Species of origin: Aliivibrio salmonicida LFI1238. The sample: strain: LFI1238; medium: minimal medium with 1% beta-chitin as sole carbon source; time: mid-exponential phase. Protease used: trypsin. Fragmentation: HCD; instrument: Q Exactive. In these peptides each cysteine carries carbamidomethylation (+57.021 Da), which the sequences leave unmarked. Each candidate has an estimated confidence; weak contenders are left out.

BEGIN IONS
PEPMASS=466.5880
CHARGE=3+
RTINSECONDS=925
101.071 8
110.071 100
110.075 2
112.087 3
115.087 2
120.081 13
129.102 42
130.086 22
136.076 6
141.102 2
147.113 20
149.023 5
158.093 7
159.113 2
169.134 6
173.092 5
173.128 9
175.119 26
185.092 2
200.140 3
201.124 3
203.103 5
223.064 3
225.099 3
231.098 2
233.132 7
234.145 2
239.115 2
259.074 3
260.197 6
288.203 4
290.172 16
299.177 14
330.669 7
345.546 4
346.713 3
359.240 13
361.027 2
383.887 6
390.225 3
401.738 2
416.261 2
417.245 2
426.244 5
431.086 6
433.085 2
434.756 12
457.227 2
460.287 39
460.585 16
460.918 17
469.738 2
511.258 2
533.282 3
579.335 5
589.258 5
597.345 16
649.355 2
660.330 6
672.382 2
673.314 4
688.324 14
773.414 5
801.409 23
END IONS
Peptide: TEDRSVLHTALR (0.99)
Calculated mass: 1396.7423 Da; Share of listed intensity explained: 60%; Precursor neutral mass: 1396.742 Da; Stretches of unproven order: T1-E2, D3-S5
Labelled peaks:
  175.119 y1 +R
  288.203 y2 +L
  359.240 y3 +A
  460.287 y4 +T
  597.345 y5 +H
  299.177 y5²⁺
  231.098 b2 +TE
  589.258 b5 +DRS
  688.324 b6 +V
  801.409 b7 +L
  469.738 b8²⁺ +H
  158.093 y1-NH3
  579.335 y5-H2O
  290.172 y5-H2O²⁺
  346.713 y6-H2O²⁺
  511.258 b9-H2O²⁺
  203.103 a2
  660.330 a6
  773.414 a7
  460.585 prec-H2O³⁺
  173.092 internal TA
  239.115 internal HT
  110.071 immonium H
  112.087 immonium R-NH3
  460.918 prec-H2O³⁺+i